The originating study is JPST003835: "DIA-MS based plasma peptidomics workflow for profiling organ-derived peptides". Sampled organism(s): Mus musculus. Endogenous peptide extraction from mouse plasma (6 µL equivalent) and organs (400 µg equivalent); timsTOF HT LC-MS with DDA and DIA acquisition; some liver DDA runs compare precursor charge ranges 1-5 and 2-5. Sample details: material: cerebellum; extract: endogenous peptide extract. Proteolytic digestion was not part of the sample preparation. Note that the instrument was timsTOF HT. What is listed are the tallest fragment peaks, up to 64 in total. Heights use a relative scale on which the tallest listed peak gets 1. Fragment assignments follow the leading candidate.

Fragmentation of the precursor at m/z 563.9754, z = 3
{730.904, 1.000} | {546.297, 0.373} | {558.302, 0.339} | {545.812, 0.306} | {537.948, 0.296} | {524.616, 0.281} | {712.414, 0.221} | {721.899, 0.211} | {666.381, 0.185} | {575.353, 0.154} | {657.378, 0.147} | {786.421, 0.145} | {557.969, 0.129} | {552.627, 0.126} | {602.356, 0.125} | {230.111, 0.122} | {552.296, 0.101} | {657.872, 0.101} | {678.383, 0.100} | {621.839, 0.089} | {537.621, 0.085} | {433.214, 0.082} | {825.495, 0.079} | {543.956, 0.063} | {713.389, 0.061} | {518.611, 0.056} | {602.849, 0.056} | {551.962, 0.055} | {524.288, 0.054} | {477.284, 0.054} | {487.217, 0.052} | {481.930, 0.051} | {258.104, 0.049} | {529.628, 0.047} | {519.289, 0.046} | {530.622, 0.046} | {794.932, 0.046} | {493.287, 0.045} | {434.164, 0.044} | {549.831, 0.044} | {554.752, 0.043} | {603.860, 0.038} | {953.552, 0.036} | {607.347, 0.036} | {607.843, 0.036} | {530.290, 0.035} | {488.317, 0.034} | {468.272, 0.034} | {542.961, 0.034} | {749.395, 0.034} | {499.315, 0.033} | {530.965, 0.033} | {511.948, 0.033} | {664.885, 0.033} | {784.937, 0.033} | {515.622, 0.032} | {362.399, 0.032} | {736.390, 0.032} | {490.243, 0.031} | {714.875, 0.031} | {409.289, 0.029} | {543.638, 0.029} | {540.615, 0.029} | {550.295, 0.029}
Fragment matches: y4+ 488.317; y5+ 575.353; y6+ 712.414; y7+ 825.495; y8+ 953.552; y8++ 477.284; y9++ 545.812; y10++ 602.356; y11++ 666.381; y12++ 730.904; y13++ 794.932; y13+++ 530.290; b2+ 230.111; b4+ 487.217; b7++ 433.214; b12++ 736.390; y8-H2O++ 468.272; y11-H2O++ 657.378; y11-NH3++ 657.872; y12-H2O++ 721.899; y13-NH3++ 786.421; prec-H2O+++ 557.969; prec-NH3+++ 558.302; y13+++ M+1 530.622
Sequence: TQEQLHQLHSRLIS
Reliability: 0.99
Error: +5.1 ppm | Cleavages seen: 11 of 13 | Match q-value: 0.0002 | Taxon: Mus musculus | Precursor neutral mass: 1688.904 Da | Residues whose order the peaks leave open: R11-L12, I13-S14